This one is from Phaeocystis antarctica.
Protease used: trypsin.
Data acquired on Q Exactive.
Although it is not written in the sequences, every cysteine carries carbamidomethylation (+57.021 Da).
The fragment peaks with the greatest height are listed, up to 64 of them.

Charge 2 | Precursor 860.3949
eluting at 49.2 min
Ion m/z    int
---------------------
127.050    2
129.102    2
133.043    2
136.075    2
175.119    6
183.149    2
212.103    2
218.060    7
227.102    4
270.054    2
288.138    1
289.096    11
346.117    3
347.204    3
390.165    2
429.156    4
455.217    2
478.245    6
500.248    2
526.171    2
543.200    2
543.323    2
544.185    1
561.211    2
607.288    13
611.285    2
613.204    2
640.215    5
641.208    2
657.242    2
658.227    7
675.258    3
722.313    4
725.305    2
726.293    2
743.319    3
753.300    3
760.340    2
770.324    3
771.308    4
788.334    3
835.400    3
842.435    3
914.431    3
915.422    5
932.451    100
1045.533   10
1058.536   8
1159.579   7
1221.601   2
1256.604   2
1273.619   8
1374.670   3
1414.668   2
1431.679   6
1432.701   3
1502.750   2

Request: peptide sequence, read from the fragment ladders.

Neutral precursor mass: 1718.775 Da, from m/z 860.3949 at charge 2+.

Reading the y ions from the C-terminus, with water plus a proton (19.018) as the start:
y1 175.119: +156.101 = R
y3 347.204: +172.085 = a gap that may be A + T (this step gives no order)
y4 478.245: +131.041 = M
y5 607.288: +129.043 = E
y6 722.313: +115.025 = D
y7 835.400: +113.087 = L/I
y8 932.451: +97.051 = P
y9 1045.533: +113.082 = L/I
y10 1159.579: +114.046 = N
y11 1273.619: +114.040 = N
y12 1374.670: +101.051 = T
y13 1431.679: +57.009 = G
From the last y ion to the whole peptide (MH+): 288.10 = a gap that may be C(+57.02) + Q (this step gives no order)

Start at 1.007 (a proton) and follow the b series from the N-terminus:
b2 218.060: +217.053 = a gap that may be C(+57.02) + G (this step gives no order)
b3 289.096: +71.036 = A
b4 346.117: +57.021 = G
b6 561.211: +215.094 = a gap that may be N + T, or Q + S (this step gives no order)
b7 675.258: +114.047 = N
b8 788.334: +113.076 = L/I

Putting the steps together: <gap 217.053>AGTNNLPLDEM<gap 172.085>R. This is not a full sequence. Leu and Ile weigh the same, so both are written L.

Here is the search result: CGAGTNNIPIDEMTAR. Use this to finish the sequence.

217.053: C[Carbamidomethyl]G, 217.052 by calculation
172.085: TA, 172.085 by calculation
Total: 1718.772 Da calculated, 1718.775 Da from the precursor.

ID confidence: firm
Ion assignments: y1 = 175.119, y3 = 347.204, y4 = 478.245, y5 = 607.288, y6 = 722.313, y7 = 835.400, y8 = 932.451, y9 = 1045.533, y10 = 1159.579, y11 = 1273.619, y12 = 1374.670, y13 = 1431.679, b2 = 218.060, b3 = 289.096, b4 = 346.117, b6 = 561.211, b7 = 675.258, b8 = 788.334, y8-NH3 = 915.422, y11-NH3 = 1256.604, y13-NH3 = 1414.668, b5-H2O = 429.156, b6-H2O = 543.200, b6-NH3 = 544.185, b7-H2O = 657.242, b7-NH3 = 658.227, b8-H2O = 770.324, b8-NH3 = 771.308, a1 = 133.043, a8 = 760.340, internal-PIDE = 455.217